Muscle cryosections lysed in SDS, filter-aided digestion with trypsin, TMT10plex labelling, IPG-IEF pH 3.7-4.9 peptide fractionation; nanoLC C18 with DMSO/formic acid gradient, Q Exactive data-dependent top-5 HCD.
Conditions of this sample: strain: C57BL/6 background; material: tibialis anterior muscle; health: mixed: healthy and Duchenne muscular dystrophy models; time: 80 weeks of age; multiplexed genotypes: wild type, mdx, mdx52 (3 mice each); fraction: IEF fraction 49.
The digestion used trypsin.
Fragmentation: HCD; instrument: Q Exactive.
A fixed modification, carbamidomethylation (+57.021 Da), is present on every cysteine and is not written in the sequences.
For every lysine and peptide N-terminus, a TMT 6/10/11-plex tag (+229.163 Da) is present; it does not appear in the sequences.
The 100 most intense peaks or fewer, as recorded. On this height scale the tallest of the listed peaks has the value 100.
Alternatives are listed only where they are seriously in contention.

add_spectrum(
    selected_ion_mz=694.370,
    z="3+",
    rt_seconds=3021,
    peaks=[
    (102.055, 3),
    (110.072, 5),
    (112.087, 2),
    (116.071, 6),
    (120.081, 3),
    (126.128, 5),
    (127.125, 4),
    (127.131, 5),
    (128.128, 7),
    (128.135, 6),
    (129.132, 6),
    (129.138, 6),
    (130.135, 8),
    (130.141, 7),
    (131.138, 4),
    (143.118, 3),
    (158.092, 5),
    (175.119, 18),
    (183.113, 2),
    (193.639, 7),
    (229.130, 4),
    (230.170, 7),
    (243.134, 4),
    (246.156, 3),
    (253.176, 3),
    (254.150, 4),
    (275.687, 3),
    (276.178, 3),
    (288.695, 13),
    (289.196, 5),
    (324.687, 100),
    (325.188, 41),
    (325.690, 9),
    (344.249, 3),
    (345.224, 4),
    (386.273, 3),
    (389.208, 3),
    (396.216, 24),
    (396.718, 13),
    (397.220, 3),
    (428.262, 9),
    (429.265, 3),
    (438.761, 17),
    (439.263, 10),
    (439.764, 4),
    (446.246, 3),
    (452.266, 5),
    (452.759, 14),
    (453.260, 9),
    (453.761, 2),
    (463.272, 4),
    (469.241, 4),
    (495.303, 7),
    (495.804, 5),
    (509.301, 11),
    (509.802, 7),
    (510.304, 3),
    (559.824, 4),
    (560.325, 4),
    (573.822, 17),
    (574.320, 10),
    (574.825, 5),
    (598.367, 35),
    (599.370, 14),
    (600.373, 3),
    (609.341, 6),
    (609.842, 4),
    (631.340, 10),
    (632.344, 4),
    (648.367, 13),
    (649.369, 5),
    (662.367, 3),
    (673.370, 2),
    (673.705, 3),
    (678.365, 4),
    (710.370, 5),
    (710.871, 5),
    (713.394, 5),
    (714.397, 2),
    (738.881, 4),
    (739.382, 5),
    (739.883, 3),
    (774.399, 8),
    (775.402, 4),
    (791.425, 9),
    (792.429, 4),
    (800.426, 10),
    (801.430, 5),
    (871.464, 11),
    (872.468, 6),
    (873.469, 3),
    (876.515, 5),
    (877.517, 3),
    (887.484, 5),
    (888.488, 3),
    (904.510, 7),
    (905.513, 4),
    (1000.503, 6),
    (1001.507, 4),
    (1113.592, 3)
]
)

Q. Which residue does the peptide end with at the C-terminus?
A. Arginine (R)

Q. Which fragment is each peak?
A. 324.687 b3++; 325.188 b3++ iso1; 598.367 y6-CH4SO; 396.216 b4++; 175.119 y1; 573.822 b7++; 452.759 b5++; 599.370 y6-CH4SO iso1; 648.367 b3; 396.718 b4++ iso1; 871.464 y9-CH4SO; 509.301 b6++; 631.340 b3-NH3; 574.320 b7++ iso1; 800.426 y8-CH4SO; 791.425 b4; 428.262 y4-CH4SO; 453.260 b5++ iso1; 325.690 b3++ iso2; 774.399 b4-NH3; 130.135 reporter; 193.639 b1++; 509.802 b6++ iso1; 230.170 tag ion; 130.141 reporter; 904.510 b5; 128.128 reporter; 1000.503 y10-CH4SO; 128.135 reporter; 872.468 y9-CH4SO iso1; 129.138 reporter; 609.341 b8++; 129.132 reporter; 739.382 b11++ iso1; 887.484 b5-NH3; 801.430 y8-CH4SO iso1; 876.515 a5; 713.394 y7-CH4SO; 710.370 b10++; 126.128 reporter; 127.131 reporter; 710.871 b10++ iso1; 649.369 b3 iso1; 574.825 b7++ iso2; 158.092 y1-NH3; 792.429 b4 iso1; 131.138 reporter; 243.134 int. LE; 775.402 b4-NH3 iso1; 738.881 b11++; 127.125 reporter; 905.513 b5 iso1; 1001.507 y10-CH4SO iso1; 345.224 y3; 632.344 b3-NH3 iso1; 609.842 b8++ iso1; 229.130 y2-NH3; 120.081 immonium F; 662.367 y6; 888.488 b5-NH3 iso1; 600.373 y6-CH4SO iso2; 397.220 b4++ iso2; 246.156 y2; 386.273 b1; 877.517 a5 iso1; 739.883 b11++ iso2; 1113.592 y11-CH4SO; 102.055 immonium E; 510.304 b6++ iso2; 873.469 y9-CH4SO iso2; 429.265 y4-CH4SO iso1; 112.087 immonium R-NH3; 714.397 y7-CH4SO iso1; 453.761 b5++ iso2

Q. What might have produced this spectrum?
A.
1. RFDE(me)ILEASDGIM(ox)VAR [90%]